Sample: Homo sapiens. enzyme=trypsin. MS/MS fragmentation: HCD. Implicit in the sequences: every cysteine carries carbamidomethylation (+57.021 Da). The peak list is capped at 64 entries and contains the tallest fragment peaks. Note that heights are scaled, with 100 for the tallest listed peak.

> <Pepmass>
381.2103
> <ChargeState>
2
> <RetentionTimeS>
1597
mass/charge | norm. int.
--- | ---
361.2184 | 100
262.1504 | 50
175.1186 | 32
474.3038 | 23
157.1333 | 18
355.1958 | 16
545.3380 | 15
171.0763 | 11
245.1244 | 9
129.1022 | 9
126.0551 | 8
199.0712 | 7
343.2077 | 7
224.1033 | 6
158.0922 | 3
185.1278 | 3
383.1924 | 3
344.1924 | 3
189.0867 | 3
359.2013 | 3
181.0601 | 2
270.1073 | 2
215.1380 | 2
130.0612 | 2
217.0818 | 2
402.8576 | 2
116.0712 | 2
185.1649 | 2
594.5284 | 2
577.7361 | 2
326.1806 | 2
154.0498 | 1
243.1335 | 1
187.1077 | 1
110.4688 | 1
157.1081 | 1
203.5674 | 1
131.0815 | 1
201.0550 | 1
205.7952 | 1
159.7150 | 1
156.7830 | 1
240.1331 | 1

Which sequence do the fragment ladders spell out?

Precursor (2+) at m/z 381.2103: neutral mass 760.406 Da.

y-ion ladder, read starting at the C-terminus, from H2O plus a proton (19.018):
y1 175.1186: +156.1008 = R
y2 262.1504: +87.0318 = S
y3 361.2184: +99.0680 = V
y4 474.3038: +113.0854 = L/I
y5 545.3380: +71.0342 = A
From the final y ion to the whole peptide (MH+): 216.08 = tentatively D + T, or E + S, order unknown

Putting the steps together: [216.08 Da]ALVSR. This is not a full sequence. L stands for leucine or isoleucine, which have the same mass.

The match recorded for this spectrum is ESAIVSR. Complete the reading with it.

216.08 Da is ES, whose residues add up to 216.075.
Total: 760.408 Da calculated, 760.406 Da from the precursor.

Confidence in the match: 99%
Peak labels: y1-H2O at 157.1081 | internal-AI-CO at 157.1333 | y1-NH3 at 158.0922 | y1 at 175.1186 | internal-AI at 185.1278 | internal-VS at 187.1077 | a2 at 189.0867 | b2-H2O at 199.0712 | b2 at 217.0818 | y2-NH3 at 245.1244 | y2 at 262.1504 | b3-H2O at 270.1073 | y3-H2O at 343.2077 | y3-NH3 at 344.1924 | y3 at 361.2184 | b4-H2O at 383.1924 | y4 at 474.3038 | y5 at 545.3380